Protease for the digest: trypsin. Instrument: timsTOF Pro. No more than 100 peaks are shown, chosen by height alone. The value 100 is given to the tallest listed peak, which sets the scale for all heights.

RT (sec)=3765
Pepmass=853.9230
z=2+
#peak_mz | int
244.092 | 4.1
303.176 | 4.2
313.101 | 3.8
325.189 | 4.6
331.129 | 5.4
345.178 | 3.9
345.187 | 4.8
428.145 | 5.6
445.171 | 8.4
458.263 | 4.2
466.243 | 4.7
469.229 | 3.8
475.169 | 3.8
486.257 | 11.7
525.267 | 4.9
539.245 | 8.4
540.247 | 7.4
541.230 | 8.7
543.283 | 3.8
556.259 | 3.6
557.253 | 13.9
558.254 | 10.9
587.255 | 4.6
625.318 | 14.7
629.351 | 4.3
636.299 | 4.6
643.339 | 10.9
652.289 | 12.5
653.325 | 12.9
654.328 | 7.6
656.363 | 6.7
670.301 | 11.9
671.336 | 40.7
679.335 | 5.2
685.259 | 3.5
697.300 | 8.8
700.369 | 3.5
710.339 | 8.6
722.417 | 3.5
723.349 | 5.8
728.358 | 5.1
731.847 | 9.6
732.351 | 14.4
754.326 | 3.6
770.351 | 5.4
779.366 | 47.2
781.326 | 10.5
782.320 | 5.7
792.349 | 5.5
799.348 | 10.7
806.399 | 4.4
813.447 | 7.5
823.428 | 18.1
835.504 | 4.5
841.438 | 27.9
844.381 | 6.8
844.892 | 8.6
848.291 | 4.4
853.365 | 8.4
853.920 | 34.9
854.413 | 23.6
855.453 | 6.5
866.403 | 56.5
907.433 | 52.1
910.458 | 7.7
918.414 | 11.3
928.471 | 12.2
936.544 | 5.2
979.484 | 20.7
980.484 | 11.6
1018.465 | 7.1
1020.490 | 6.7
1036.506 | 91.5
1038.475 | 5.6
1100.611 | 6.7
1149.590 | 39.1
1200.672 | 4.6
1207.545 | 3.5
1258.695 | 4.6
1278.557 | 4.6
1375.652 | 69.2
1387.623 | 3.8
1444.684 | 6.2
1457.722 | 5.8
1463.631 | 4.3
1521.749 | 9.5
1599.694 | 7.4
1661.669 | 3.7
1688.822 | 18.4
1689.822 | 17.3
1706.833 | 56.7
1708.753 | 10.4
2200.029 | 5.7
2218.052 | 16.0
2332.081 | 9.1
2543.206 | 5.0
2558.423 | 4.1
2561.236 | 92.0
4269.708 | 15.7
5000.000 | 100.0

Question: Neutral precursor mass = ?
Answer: In daltons, 1705.831, from (m/z − 1.00728) × 2.

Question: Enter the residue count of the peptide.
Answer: Number of residues: 17.

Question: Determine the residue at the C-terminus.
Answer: Arginine, written R.

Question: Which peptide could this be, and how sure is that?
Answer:
#1 GQSGDLLGLSPTDYAGR (confidence 0.99)

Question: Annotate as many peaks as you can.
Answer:
  303.176 y3
  428.145 b5-NH3
  445.171 b5
  466.243 y4
  541.230 b6-NH3
  643.339 a7
  653.325 b7-H2O
  654.328 b7-H2O 13C
  671.336 b7
  710.339 b8-H2O
  728.358 b8
  779.366 y7
  813.447 a9
  823.428 b9-H2O
  841.438 b9
  853.920 precursor++
  866.403 y8
  910.458 b10-H2O
  928.471 b10
  979.484 y9
  980.484 y9 13C
  1036.506 y10
  1149.590 y11
  1387.623 b14-NH3
  1521.749 y15
  1706.833 precursor
Likely interfering peptide: DQSPELEPLC[Carbamidomethyl]NEFK, 2+, precursor 853.39. Ions: b2 244.092, b6 670.301, y5 697.300, b7 799.348, y7 907.433, y11 1375.652